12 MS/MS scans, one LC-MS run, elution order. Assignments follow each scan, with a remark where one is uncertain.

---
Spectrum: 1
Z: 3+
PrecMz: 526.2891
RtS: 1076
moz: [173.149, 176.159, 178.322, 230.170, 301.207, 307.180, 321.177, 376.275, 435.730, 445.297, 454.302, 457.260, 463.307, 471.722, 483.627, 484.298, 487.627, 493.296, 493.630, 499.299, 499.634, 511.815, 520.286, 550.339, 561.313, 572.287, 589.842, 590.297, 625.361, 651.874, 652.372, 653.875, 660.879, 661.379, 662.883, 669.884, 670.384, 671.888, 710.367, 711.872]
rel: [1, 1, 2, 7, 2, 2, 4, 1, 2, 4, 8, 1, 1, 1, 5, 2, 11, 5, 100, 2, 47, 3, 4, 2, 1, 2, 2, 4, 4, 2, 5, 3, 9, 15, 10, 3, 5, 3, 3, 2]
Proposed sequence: (+229.16)-ASS(+79.97)DK(+229.16)SSK(+229.16)
Match confidence: 0.50
Could also be: (+229.16)-AS(+79.97)SDK(+229.16)SSK(+229.16) (confidence 0.50)
Positional isomers that this scan does not fully resolve.
Precursor neutral mass: 1575.845 Da
Fragment matches for the leading candidate: 376.275 -> y1, 463.307 -> y2, 550.339 -> y3, 454.302 -> y4^2, 511.815 -> y5^2, 301.207 -> b1, 445.297 -> y2-H2O, 589.842 -> y7-H3PO4^2, 457.260 -> b3-H3PO4, 572.287 -> b4-H3PO4, 493.630 -> parent-H3PO4^3, 520.286 -> parent-H2O^3, 230.170 -> tag ion

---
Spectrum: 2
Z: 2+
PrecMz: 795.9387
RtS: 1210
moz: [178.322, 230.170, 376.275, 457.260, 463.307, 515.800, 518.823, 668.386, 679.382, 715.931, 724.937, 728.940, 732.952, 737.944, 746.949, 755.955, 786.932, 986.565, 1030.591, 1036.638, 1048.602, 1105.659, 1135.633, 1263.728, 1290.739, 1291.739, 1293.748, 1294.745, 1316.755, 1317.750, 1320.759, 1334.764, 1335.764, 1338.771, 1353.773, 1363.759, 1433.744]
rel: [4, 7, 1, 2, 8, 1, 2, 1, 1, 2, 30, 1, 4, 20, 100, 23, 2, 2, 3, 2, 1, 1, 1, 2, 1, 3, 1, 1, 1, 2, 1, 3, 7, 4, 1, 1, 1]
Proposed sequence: (+229.16)-GTS(+79.97)K(+229.16)TDSK(+229.16)
Match confidence: 0.85
Could also be: (+229.16)-GT(+79.97)SK(+229.16)TDSK(+229.16) (confidence 0.15)
Positional isomers that this scan does not fully resolve.
Modified residues: a TMT 6/10/11-plex tag on the N-terminus, phosphorylation on S3, a TMT 6/10/11-plex tag on K4 and a TMT 6/10/11-plex tag on K8; Error: -0.4 ppm; From protein: Serine/arginine-rich splicing factor 10 (Srsf10, Q9R0U0); Precursor neutral mass: 1589.863 Da
Fragment matches for the leading candidate: 376.275 -> y1, 463.307 -> y2, 679.382 -> y4, 1036.638 -> y5, 518.823 -> y5^2, 1105.659 -> y6-H3PO4, 457.260 -> b3-H3PO4, 1030.591 -> b6-H3PO4, 515.800 -> b6-H3PO4^2, 746.949 -> parent-H3PO4^2, 786.932 -> parent-H2O^2, 230.170 -> tag ion

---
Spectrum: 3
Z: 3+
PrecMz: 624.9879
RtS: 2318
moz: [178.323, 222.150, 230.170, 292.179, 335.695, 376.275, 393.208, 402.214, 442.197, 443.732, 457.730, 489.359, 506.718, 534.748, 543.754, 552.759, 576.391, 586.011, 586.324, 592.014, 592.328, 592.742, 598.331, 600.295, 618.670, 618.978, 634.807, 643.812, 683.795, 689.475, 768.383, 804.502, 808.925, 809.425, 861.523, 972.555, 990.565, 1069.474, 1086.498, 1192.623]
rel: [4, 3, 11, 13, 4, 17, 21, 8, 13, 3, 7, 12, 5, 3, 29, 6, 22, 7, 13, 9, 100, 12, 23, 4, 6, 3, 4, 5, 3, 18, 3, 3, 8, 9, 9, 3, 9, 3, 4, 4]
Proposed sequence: (+229.16)-GRAS(+79.97)SDEGDLSLK(+229.16)
Match confidence: 0.95
Could also be: -
Modified residues: a TMT 6/10/11-plex tag on the N-terminus, phosphorylation on S4 and a TMT 6/10/11-plex tag on K13; Error: +1.2 ppm; From protein: Myosin XVIIIb (Myo18b, E9PV66); Precursor neutral mass: 1871.942 Da
Fragment matches: 376.275 -> y1, 489.359 -> y2, 576.391 -> y3, 689.475 -> y4, 804.502 -> y5, 861.523 -> y6, 990.565 -> y7, 1192.623 -> y9, 222.150 -> b2^2, 442.197 -> b6^2, 506.718 -> b7^2, 592.742 -> b9^2, 972.555 -> y7-H2O, 292.179 -> b4-H3PO4^2, 335.695 -> b5-H3PO4^2, 393.208 -> b6-H3PO4^2, 457.730 -> b7-H3PO4^2, 1086.498 -> b9-H3PO4, 543.754 -> b9-H3PO4^2, 600.295 -> b10-H3PO4^2, 643.812 -> b11-H3PO4^2, 683.795 -> b11-H2O^2, 592.328 -> parent-H3PO4^3, 618.978 -> parent-H2O^3, 230.170 -> tag ion

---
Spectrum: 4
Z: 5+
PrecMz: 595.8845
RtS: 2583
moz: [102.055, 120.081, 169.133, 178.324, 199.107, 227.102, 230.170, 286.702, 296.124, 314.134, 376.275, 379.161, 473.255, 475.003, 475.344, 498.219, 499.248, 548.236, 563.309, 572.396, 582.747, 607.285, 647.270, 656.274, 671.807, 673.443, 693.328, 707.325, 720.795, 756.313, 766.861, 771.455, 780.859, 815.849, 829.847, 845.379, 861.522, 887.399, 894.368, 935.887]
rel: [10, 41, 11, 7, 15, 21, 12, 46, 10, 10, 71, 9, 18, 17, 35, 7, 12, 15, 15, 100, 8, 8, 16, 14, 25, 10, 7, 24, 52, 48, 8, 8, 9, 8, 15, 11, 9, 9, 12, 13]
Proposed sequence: (+229.16)-NEPRS(+79.97)SDSEEAFETPESTTPVK(+229.16)
Match confidence: 0.50
Could also be: (+229.16)-NEPRSS(+79.97)DSEEAFETPESTTPVK(+229.16) (confidence 0.45)
Positional isomers that this scan does not fully resolve.
From protein: Transforming acidic coiled-coil-containing protein 2 (Tacc2, Q9JJG0); Precursor neutral mass: 2974.386 Da
Fragment matches for the leading candidate: 376.275 -> y1, 475.344 -> y2, 572.396 -> y3, 286.702 -> y3^2, 673.443 -> y4, 861.522 -> y6, 473.255 -> b2, 548.236 -> b7^2, 656.274 -> b9^2, 720.795 -> b10^2, 756.313 -> b11^2, 829.847 -> b12^2, 894.368 -> b13^2, 499.248 -> b7-H3PO4^2, 582.747 -> b8-H2O^2, 607.285 -> b9-H3PO4^2, 647.270 -> b9-H2O^2, 671.807 -> b10-H3PO4^2, 707.325 -> b11-H3PO4^2, 780.859 -> b12-H3PO4^2, 845.379 -> b13-H3PO4^2, 935.887 -> b14-H2O^2, 199.107 -> TP internal, 227.102 -> EP internal, 296.124 -> PES-H2O internal, 314.134 -> PES internal, 102.055 -> E immonium, 120.081 -> F immonium, 230.170 -> tag ion

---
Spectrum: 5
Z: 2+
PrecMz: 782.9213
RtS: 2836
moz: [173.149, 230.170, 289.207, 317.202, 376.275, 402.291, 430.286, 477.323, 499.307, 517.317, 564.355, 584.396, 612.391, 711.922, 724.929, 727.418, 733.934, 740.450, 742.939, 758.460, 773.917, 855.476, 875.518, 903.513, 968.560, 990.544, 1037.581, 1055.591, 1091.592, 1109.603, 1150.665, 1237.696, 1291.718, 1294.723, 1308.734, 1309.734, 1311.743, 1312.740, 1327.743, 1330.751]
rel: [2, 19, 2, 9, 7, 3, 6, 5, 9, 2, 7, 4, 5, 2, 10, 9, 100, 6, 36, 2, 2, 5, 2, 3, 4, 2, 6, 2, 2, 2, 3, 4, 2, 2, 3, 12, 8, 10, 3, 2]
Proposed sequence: (+229.16)-SLS(+79.97)LQYSTK(+229.16)
Match confidence: 0.99
Could also be: -
Modified residues: a TMT 6/10/11-plex tag on the N-terminus, phosphorylation on S3 and a TMT 6/10/11-plex tag on K9; Error: -2.2 ppm; From protein: Titin (Ttn, A2ASS6); Precursor neutral mass: 1563.828 Da
Fragment matches: 376.275 -> y1, 477.323 -> y2, 564.355 -> y3, 727.418 -> y4, 855.476 -> y5, 968.560 -> y6, 317.202 -> b1, 430.286 -> b2, 1037.581 -> y7-H3PO4, 1150.665 -> y8-H3PO4, 499.307 -> b3-H3PO4, 612.391 -> b4-H3PO4, 740.450 -> b5-H3PO4, 903.513 -> b6-H3PO4, 990.544 -> b7-H3PO4, 1091.592 -> b8-H3PO4, 289.207 -> a1, 402.291 -> a2, 733.934 -> parent-H3PO4^2, 773.917 -> parent-H2O^2, 230.170 -> tag ion

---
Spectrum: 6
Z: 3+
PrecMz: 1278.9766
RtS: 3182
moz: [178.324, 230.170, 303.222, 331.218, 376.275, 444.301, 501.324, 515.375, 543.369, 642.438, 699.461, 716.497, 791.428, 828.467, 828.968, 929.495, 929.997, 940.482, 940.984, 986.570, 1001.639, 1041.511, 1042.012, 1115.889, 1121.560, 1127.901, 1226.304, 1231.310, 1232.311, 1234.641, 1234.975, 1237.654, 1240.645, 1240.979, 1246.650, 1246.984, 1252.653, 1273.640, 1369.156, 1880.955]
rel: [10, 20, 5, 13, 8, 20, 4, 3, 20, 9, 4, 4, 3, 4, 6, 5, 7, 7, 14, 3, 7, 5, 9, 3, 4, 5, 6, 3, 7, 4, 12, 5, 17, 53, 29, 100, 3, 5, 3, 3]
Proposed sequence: (+229.16)-TLVVGSAESYTSRPSDSDVS(+79.97)LEEDREALRK(+229.16)
Match confidence: 0.90
Could also be: -
Modified residues: a TMT 6/10/11-plex tag on the N-terminus, phosphorylation on S20 and a TMT 6/10/11-plex tag on K30; Error: -0.3 ppm; From protein: Voltage-dependent L-type calcium channel subunit beta-1 (Cacnb1, A2A542); Precursor neutral mass: 3833.908 Da
Fragment matches: 376.275 -> y1, 716.497 -> y4, 1001.639 -> y6, 501.324 -> y6^2, 331.218 -> b1, 444.301 -> b2, 543.369 -> b3, 642.438 -> b4, 699.461 -> b5, 986.570 -> b8, 940.482 -> b16^2, 1041.511 -> b18^2, 828.467 -> y12-H3PO4^2, 929.495 -> y14-H3PO4^2, 303.222 -> a1, 515.375 -> a3, 230.170 -> tag ion, 828.968 -> y12-H3PO4^2 M+1, 929.997 -> y14-H3PO4^2 M+1, 940.984 -> b16^2 M+1, 1042.012 -> b18^2 M+1

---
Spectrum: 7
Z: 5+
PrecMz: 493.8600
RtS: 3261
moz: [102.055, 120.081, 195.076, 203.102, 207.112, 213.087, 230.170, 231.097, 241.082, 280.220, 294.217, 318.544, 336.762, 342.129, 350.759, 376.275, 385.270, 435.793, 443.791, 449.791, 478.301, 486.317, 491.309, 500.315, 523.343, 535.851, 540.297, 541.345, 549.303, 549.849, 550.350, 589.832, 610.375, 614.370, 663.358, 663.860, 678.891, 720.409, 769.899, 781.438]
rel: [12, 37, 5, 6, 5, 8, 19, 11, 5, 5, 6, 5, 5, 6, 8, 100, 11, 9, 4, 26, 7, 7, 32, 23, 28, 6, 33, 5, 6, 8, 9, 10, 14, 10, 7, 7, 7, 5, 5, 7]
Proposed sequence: (+229.16)-K(+229.16)LS(+79.97)ETVEETEGNSFK(+229.16)
Match confidence: 0.99
Could also be: -
Modified residues: a TMT 6/10/11-plex tag on the N-terminus, a TMT 6/10/11-plex tag on K1, phosphorylation on S3 and a TMT 6/10/11-plex tag on K15; Error: -2.9 ppm; From protein: Titin (Ttn, A2ASS6); Precursor neutral mass: 2464.264 Da
Fragment matches: 376.275 -> y1, 523.343 -> y2, 610.375 -> y3, 781.438 -> y5, 294.217 -> b1^2, 350.759 -> b2^2, 549.303 -> b5^2, 663.358 -> b7^2, 385.270 -> b3-H3PO4^2, 449.791 -> b4-H3PO4^2, 500.315 -> b5-H3PO4^2, 540.297 -> b5-H2O^2, 549.849 -> b6-H3PO4^2, 589.832 -> b6-H2O^2, 614.370 -> b7-H3PO4^2, 678.891 -> b8-H3PO4^2, 203.102 -> ET-CO internal, 213.087 -> ET-H2O internal, 231.097 -> ET internal, 102.055 -> E immonium, 120.081 -> F immonium, 230.170 -> tag ion, 550.350 -> b6-H3PO4^2 M+1, 663.860 -> b7^2 M+1

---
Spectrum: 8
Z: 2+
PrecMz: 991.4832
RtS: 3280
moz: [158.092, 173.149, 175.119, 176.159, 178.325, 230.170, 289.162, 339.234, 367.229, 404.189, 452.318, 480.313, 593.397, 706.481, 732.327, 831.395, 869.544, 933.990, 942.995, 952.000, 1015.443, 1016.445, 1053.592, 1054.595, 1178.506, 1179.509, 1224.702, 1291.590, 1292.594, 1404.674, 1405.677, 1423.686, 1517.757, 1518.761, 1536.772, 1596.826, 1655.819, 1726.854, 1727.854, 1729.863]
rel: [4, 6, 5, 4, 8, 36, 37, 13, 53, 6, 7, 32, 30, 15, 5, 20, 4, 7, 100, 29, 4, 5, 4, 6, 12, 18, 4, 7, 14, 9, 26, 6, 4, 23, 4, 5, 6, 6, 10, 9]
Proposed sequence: (+229.16)-HILIYS(+79.97)DVAQEDGGR
Match confidence: 0.99
Could also be: -
Modified residues: a TMT 6/10/11-plex tag on the N-terminus and phosphorylation on S6; Error: +0.5 ppm; From protein: Myosin-binding protein C, fast-type (Mybpc2, Q5XKE0); Precursor neutral mass: 1980.952 Da
Fragment matches: 175.119 -> y1, 289.162 -> y3, 404.189 -> y4, 732.327 -> y7, 831.395 -> y8, 367.229 -> b1, 480.313 -> b2, 593.397 -> b3, 706.481 -> b4, 869.544 -> b5, 158.092 -> y1-NH3, 1015.443 -> y10-H3PO4, 1178.506 -> y11-H3PO4, 1291.590 -> y12-H3PO4, 1404.674 -> y13-H3PO4, 1517.757 -> y14-H3PO4, 1053.592 -> b7-H3PO4, 339.234 -> a1, 452.318 -> a2, 230.170 -> tag ion, 1016.445 -> y10-H3PO4 M+1

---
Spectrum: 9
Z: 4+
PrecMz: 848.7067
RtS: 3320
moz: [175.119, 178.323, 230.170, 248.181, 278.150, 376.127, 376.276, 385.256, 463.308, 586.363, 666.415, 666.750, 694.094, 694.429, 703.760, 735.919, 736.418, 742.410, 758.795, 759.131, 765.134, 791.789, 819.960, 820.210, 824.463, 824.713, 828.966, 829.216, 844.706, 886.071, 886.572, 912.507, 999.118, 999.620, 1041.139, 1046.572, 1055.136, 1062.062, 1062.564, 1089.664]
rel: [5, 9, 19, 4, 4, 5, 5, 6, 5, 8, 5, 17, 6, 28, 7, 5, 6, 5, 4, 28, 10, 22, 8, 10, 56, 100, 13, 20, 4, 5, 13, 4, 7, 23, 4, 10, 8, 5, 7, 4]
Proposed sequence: (+229.16)-NAAGAISK(+229.16)PSDS(+79.97)TGPITAK(+229.16)DEVELPR
Match confidence: 0.20
Could also be: (+229.16)-NAAGAISK(+229.16)PSDSTGPIT(+79.97)AK(+229.16)DEVELPR (confidence 0.20); (+229.16)-NAAGAISK(+229.16)PSDST(+79.97)GPITAK(+229.16)DEVELPR (confidence 0.15)
Positional isomers that this scan does not fully resolve.
Precursor neutral mass: 3390.798 Da
Fragment matches for the leading candidate: 175.119 -> y1, 385.256 -> y3, 742.410 -> y6, 586.363 -> b8^2, 735.919 -> b11^2, 912.507 -> y15-H3PO4^2, 1062.062 -> y18-H3PO4^2, 230.170 -> tag ion, 736.418 -> b11^2 M+1, 1062.564 -> y18-H3PO4^2 M+1

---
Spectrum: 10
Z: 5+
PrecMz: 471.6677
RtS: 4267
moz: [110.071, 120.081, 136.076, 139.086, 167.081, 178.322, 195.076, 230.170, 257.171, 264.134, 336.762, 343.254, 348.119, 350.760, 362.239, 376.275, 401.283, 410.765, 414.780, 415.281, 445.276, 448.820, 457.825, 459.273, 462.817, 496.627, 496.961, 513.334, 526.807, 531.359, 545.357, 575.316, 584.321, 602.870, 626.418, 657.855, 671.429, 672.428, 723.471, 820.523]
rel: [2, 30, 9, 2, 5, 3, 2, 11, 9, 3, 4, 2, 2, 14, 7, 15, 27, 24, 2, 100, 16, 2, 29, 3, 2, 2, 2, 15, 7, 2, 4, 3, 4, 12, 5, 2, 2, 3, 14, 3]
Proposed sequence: (+229.16)-LK(+229.16)ELFDYS(+79.97)PPLHK(+229.16)
Match confidence: 0.99
Could also be: -
Modified residues: a TMT 6/10/11-plex tag on the N-terminus, a TMT 6/10/11-plex tag on K2, phosphorylation on S8 and a TMT 6/10/11-plex tag on K13; Error: -1.5 ppm; From protein: Bcl-2-associated transcription factor 1 (Bclaf1, Q8K019); Precursor neutral mass: 2353.302 Da
Fragment matches: 376.275 -> y1, 513.334 -> y2, 257.171 -> y2^2, 626.418 -> y3, 723.471 -> y4, 362.239 -> y4^2, 820.523 -> y5, 410.765 -> y5^2, 343.254 -> b1, 350.760 -> b2^2, 415.281 -> b3^2, 545.357 -> b5^2, 602.870 -> b6^2, 445.276 -> y6-H3PO4^2, 526.807 -> y7-H3PO4^2, 584.321 -> y8-H3PO4^2, 657.855 -> y9-H3PO4^2, 462.817 -> b4-H2O^2, 110.071 -> H immonium, 120.081 -> F immonium, 136.076 -> Y immonium, 230.170 -> tag ion

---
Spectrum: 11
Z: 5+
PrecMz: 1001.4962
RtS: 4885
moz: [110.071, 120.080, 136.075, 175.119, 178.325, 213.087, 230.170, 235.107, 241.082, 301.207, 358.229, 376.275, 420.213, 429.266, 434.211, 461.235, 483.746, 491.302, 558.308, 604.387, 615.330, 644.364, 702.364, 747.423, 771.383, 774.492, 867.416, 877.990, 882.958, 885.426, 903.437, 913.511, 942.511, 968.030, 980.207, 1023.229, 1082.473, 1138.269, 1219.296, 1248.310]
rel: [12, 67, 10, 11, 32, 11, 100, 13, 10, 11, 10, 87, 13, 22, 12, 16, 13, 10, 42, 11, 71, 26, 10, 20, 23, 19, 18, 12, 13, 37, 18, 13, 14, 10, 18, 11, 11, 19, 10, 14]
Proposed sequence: (+229.16)-AGAEGSS(+79.97)NVFSMFDQTQIQEFK(+229.16)EAFTVIDQNRDGIIDK(+229.16)
Match confidence: 0.45
Could also be: (+229.16)-AGAEGSSNVFS(+79.97)MFDQTQIQEFK(+229.16)EAFTVIDQNRDGIIDK(+229.16) (confidence 0.20); (+229.16)-AGAEGSSNVFSMFDQTQIQEFK(+229.16)EAFT(+79.97)VIDQNRDGIIDK(+229.16) (confidence 0.10); (+229.16)-AGAEGSSNVFSMFDQT(+79.97)QIQEFK(+229.16)EAFTVIDQNRDGIIDK(+229.16) (confidence 0.10)
Positional isomers that this scan does not fully resolve.
From protein: Myosin regulatory light chain 11 (Myl11, P97457); Precursor neutral mass: 5002.445 Da
Fragment matches for the leading candidate: 376.275 -> y1, 491.302 -> y2, 604.387 -> y3, 774.492 -> y5, 644.364 -> y9^2, 301.207 -> b1, 358.229 -> b2, 429.266 -> b3, 558.308 -> b4, 615.330 -> b5, 702.364 -> b6, 1082.473 -> b9, 771.383 -> b7-H3PO4, 885.426 -> b8-H3PO4, 235.107 -> FS internal, 120.080 -> F immonium, 230.170 -> tag ion

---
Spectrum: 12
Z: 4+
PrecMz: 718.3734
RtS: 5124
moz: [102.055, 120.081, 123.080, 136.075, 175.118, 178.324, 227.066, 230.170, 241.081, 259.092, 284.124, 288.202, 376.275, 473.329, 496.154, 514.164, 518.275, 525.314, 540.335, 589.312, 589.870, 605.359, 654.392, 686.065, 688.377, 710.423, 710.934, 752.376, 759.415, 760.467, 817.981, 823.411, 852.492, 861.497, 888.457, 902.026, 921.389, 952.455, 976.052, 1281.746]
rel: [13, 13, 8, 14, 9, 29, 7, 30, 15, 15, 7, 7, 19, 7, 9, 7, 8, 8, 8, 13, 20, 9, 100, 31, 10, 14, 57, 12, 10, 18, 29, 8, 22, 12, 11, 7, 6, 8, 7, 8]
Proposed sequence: (+229.16)-FK(+229.16)PFTVEIVDSVEAYAT(+79.97)M(+15.99)LR
Match confidence: 0.99
Could also be: -
Modified residues: a TMT 6/10/11-plex tag on the N-terminus, a TMT 6/10/11-plex tag on K2, phosphorylation on T17 and oxidation on M18; Error: -3.4 ppm; From protein: Phosphoglucomutase-1 (Pgm1, Q9D0F9); Precursor neutral mass: 2869.464 Da
Fragment matches: 175.118 -> y1, 288.202 -> y2, 921.389 -> y7, 540.335 -> b5^2, 589.870 -> b6^2, 654.392 -> b7^2, 710.934 -> b8^2, 760.467 -> b9^2, 817.981 -> b10^2, 861.497 -> b11^2, 518.275 -> y4-H3PO4, 589.312 -> y5-H3PO4, 752.376 -> y6-H3PO4, 823.411 -> y7-H3PO4, 952.455 -> y8-H3PO4, 852.492 -> b11-H2O^2, 902.026 -> b12-H2O^2, 102.055 -> E immonium, 120.081 -> F immonium, 136.075 -> Y immonium, 230.170 -> tag ion

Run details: This sample is of Mus musculus origin. The sample: strain: C57BL/6J; material: quadriceps muscle; extract: TiO2 phosphopeptide enrichment (acetyl-lysine flow-through); sex: female; mixed groups: young, aged, aged + Corylin, pooled reference. Protein digestion was performed with trypsin. Instrument of acquisition: Orbitrap Fusion Lumos.